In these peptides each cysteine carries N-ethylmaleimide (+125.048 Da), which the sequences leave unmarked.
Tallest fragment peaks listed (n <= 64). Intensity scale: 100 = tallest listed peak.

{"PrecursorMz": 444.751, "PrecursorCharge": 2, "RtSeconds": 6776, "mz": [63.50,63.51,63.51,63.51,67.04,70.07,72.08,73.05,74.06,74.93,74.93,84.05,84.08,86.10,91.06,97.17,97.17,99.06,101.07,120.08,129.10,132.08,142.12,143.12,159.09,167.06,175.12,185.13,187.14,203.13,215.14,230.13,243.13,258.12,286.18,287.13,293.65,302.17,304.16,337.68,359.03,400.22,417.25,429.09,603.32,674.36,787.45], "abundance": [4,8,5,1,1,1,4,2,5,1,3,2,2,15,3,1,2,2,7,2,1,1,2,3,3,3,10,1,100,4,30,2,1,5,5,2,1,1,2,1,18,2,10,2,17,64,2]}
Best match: TLAWIER
Estimated probability: 0.99
Modifications: none
Theoretical neutral mass: 887.4865 Da
Bonds covered: 6 of 6
Measured neutral mass: 887.487 Da
Peak identities: 74.06 [a1] | 84.05 [imm E-H2O] | 86.10 [imm L/I] | 159.09 [imm W] | 175.12 [y1] | 185.13 [LA internal] | 187.14 [a2] | 215.14 [b2] | 230.13 [AW-CO internal] | 243.13 [IE internal] | 258.12 [AW internal] | 286.18 [b3] | 287.13 [y2-NH3] | 293.65 [y4-NH3^2] | 302.17 [y4^2] | 304.16 [y2] | 337.68 [y5^2] | 400.22 [y3-NH3] | 417.25 [y3] | 603.32 [y4] | 674.36 [y5] | 787.45 [y6]

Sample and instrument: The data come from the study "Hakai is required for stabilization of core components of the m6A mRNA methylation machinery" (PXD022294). Organism of origin: Drosophila melanogaster. Experimental condition: strain: S2R+; material: cells; genotype: control knockdown (lacZ dsRNA). Protease for the digest: trypsin. Acquisition details: instrument Q Exactive Plus, fragmentation HCD.